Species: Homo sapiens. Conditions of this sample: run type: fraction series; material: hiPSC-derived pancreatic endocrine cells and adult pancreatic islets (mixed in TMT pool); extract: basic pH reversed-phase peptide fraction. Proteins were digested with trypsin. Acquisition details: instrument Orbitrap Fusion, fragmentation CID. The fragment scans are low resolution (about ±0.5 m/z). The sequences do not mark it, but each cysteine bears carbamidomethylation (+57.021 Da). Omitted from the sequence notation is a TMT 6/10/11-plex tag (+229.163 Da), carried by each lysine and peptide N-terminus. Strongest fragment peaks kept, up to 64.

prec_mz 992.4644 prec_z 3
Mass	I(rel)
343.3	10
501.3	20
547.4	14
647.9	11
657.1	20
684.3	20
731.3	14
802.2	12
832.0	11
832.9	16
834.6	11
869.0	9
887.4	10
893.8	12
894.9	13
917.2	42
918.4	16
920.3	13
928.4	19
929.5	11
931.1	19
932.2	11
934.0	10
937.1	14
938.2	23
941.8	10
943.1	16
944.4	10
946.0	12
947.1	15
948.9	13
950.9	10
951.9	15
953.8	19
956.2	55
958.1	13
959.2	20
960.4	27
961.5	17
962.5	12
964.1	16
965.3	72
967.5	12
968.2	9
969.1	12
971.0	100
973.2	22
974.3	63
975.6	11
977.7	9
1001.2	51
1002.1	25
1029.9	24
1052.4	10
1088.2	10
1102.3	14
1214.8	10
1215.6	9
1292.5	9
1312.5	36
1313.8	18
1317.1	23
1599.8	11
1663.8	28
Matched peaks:
y9^2	501.3
y5	547.4
y6	684.3
b5	731.3
b6	802.2
b7	917.2
b7 iso1	918.4
b17-H2O^2	928.4
b17^2	937.1
b8-H2O	956.2
y18^2	973.2
b8	974.3
y9 or y19^2	1001.2
y20^2	1029.9
b10	1088.2
y10	1102.3
b22^2	1214.8
b12	1292.5
y12	1312.5
b24^2	1317.1
Potential peptides:
#1 TEEAAADGGGGM(+15.99)QNEPLTPGYHGFPAR, 0.99
Mods: oxidation on M12
Chemical formula: C124[13C]4H192N35[15N]O44S
Mass error: -0.2 ppm
Share of listed intensity explained: 39%
Backbone bonds with an ion: 13 of 26
Protein match: Isoform 6 of RNA binding protein fox-1 homolog 2 (RBFOX2, O43251-6)
Residues: 50-76
Neutral mass: 2974.371 Da
Order not fixed by the main ion series: T1-A5, G11-M12, Q13-E15, P16-L17, P19-Y21, G23-F24, P25-R27